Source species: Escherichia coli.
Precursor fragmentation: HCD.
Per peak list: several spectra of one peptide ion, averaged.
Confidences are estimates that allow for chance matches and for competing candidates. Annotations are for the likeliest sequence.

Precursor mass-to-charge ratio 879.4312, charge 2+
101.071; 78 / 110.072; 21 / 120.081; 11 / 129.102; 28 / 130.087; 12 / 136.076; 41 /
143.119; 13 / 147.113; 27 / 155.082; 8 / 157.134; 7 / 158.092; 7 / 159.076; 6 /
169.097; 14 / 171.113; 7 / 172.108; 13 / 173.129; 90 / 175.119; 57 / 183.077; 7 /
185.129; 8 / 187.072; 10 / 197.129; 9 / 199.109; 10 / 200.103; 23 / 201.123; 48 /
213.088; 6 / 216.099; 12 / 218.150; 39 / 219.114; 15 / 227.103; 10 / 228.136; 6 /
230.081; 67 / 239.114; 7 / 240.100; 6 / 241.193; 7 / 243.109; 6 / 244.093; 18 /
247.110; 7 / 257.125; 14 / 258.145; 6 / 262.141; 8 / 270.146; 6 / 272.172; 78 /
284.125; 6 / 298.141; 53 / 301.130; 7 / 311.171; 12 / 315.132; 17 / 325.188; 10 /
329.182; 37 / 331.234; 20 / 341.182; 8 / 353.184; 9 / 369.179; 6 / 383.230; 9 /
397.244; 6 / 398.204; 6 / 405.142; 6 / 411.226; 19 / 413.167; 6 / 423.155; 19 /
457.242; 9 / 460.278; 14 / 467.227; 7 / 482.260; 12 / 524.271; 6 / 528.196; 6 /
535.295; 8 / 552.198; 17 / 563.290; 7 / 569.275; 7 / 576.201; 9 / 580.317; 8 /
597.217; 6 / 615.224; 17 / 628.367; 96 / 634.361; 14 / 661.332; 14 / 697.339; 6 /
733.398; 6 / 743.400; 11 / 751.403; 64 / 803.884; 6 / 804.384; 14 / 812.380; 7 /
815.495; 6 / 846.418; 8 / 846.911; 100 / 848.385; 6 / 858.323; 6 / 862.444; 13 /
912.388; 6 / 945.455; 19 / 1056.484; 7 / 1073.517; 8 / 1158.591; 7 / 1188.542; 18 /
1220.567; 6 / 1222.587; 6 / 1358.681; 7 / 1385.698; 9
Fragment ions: 147.113: y1, 218.150: y2, 331.234: y3, 460.278: y4, 628.367: y6, 743.400: y7, 945.455: y9, 1073.517: y10, 1188.542: y11, 201.123: b2, 329.182: b3, 457.242: b5, 129.102: y1-H2O, 130.087: y1-NH3, 1056.484: y10-NH3, 311.171: b3-H2O, 173.129: a2, 257.125: internal-QAG, 284.125: internal-DPA, 298.141: internal-PAE, 411.226: internal-PAEI, 413.167: internal-DPAE, 482.260: internal-PAEIA, 101.071: Q immonium
Suggested sequence: SLQAGLN[Deamidated]QSDDPAEIAK 99%
Chemical formula: C73H120N20O30
Monoisotopic mass: 1756.8479 Da
Explained intensity: 39%
Backbone bonds with an ion: 12 of 16
Protein match: Leu/Ile/Val-binding protein (livJ, P0AD96)
Taxon: Escherichia coli
Order not shown by the fragments: S1-L2, A4-G5, S9-D10, P12-A13